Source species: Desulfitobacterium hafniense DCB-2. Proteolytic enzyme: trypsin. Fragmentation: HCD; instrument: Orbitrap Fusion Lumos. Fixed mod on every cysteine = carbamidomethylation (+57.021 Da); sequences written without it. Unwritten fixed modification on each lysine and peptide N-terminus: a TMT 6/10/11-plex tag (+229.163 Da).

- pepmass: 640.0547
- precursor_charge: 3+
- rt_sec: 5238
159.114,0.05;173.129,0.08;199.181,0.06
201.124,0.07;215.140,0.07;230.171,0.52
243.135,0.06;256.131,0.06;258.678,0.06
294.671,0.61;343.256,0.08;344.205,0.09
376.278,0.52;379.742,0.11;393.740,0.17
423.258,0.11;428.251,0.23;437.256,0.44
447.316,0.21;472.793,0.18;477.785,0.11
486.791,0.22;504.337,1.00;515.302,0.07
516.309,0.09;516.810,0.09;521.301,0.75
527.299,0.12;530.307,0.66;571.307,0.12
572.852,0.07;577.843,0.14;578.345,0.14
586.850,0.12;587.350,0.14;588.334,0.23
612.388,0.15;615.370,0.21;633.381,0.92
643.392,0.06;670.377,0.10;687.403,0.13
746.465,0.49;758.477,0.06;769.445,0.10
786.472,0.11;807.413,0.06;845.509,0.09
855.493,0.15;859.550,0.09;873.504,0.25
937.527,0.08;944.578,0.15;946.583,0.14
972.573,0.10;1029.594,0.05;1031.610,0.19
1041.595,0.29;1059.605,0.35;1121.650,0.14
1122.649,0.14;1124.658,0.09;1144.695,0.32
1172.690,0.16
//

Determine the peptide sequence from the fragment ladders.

From precursor m/z 640.0547 and charge 3+, the neutral mass comes to 1917.142 Da.

Beginning at water plus a proton (19.018), read the y ions from the C-terminus:
y1 376.278: +357.260 = K(+229.16)
y2 447.316: +71.038 = A
y3 504.337: +57.021 = G
y4 633.381: +129.044 = E
y5 746.465: +113.084 = L/I
y6 859.550: +113.085 = L/I
y7 946.583: +87.033 = S
Last y ion to whole peptide (MH+): 971.57 = an open gap

Starting from a proton (1.007), the b series reads from the N-terminus:
b? 588.334: +587.327 = an open gap
b? 687.403: +99.069 = V
b? 786.472: +99.069 = V
b? 873.504: +87.032 = S
b? 972.573: +99.069 = V
b? 1059.605: +87.032 = S
b? 1172.690: +113.085 = L/I

Putting the steps together: <gap 587.327>VVSVSLLEGAK. This is not a full sequence. Any L could be I.

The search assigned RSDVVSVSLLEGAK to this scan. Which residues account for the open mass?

(+229.16)-RSD weighs 587.323, for the gap of 587.327.
The peptide's calculated mass is 1917.130 Da.

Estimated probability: 99%
Fragment assignments: int. SL-CO (173.13), int. SL (201.12), int. LE-CO (215.14), whole tag (230.17), int. LE (243.14), b3(2+) (294.67), b4(2+) (344.21), y1 (376.28), b5(2+) (393.74), b6-H2O(2+) (428.25), b6(2+) (437.26), y2 (447.32), b7-H2O(2+) (477.79), b7(2+) (486.79), y3 (504.34), b8-H2O(2+) (521.30), b8(2+) (530.31), b3-NH3 (571.31), b9-H2O(2+) (577.84), b9-H2O(2+) isotope (578.35), b9(2+) (586.85), b9(2+) isotope (587.35), b3 (588.33), y4-H2O (615.37), y4 (633.38), b10(2+) (643.39), b4-NH3 (670.38), b4 (687.40), y5 (746.47), a5 (758.48), b5-NH3 (769.45), b5 (786.47), a6 (845.51), b6-H2O (855.49), y6 (859.55), b6 (873.50), a7 (944.58), y7 (946.58), b7 (972.57), a8 (1031.61), b8-H2O (1041.60), b8 (1059.61), a9 (1144.70), b9 (1172.69)